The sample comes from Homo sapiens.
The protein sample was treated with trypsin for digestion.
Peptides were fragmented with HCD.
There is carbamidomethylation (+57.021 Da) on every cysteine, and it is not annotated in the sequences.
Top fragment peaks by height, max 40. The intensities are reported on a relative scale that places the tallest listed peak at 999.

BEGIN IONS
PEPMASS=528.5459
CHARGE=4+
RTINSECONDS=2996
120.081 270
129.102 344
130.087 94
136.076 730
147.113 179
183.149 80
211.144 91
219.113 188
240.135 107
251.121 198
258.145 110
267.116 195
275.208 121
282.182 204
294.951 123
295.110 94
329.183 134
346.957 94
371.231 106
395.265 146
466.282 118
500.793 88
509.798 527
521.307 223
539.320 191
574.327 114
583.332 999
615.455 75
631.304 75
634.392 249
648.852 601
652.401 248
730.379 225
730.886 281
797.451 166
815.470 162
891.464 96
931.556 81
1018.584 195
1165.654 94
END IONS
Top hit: EKPLALYMFSSNDKVIKK
Reliability: firm
Competing matches: none found
Formula: C97H159N23O27S
Theoretical neutral mass: 2110.1496 Da
Intensity explained: 88%
Backbone bonds with an ion: 11 of 17
Stretches of unproven order: E1-K2, P3-A5, N12-D13, K14-I16
What each peak is:
y(10)^2+: 583.332
Imm-Y: 136.076
y(11)^2+: 648.852
y(9)^2+: 509.798
y(1)-18: 129.102
y(12)^2+ isotope: 730.886
Imm-F: 120.081
b(6)-18: 634.392
b(6): 652.401
y(12)^2+: 730.379
b(5)-18: 521.307
y(7)^3+: 282.182
int YM-28: 267.116
y(9): 1018.584
b(5): 539.320
y(1): 147.113
b(7)-18: 797.451
b(7): 815.470
int PLAL: 395.265
y(2): 275.208
y(8)^2+: 466.282
y(10)-18^2+: 574.327
b(2): 258.145
b(2)-18: 240.135
y(10): 1165.654
int YM: 295.110
y(1)-17: 130.087
int PL: 211.144
y(9)-18^2+: 500.793
y(8): 931.556
int PL-28: 183.149
y(5): 615.455